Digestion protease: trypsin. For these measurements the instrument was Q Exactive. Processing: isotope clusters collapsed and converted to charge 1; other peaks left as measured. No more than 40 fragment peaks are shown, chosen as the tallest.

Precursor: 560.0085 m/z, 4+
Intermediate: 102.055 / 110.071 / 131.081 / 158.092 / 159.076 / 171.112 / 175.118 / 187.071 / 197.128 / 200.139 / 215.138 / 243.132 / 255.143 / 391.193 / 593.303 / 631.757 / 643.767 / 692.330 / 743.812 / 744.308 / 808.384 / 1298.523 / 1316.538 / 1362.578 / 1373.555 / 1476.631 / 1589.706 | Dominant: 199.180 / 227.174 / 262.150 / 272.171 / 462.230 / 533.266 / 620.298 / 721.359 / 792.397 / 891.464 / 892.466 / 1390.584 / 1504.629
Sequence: LEHTVNNLGASSENLSAAESR with a calcium ion in place of two protons (+37.947 Da) (unlocalised) [90%]
Precursor neutral mass: 2236.005 Da
Ions assigned: b14 = 1504.629; y6 = 620.298; y5 = 533.266; y2 = 262.150; y4 = 462.230; b13 = 1390.584; a2 = 215.138; H immonium = 110.071; y1 = 175.118; y13 = 1316.538; b14-NH3^2 = 744.308; a14 = 1476.631; y3 = 391.193; y13-H2O = 1298.523; b13-NH3 = 1373.555; int AS-CO = 131.081; E immonium = 102.055; int AS = 159.076; y1-NH3 = 158.092; b7 = 808.384; int LG = 171.112; b2 = 243.132; b14-H2O^2 = 743.812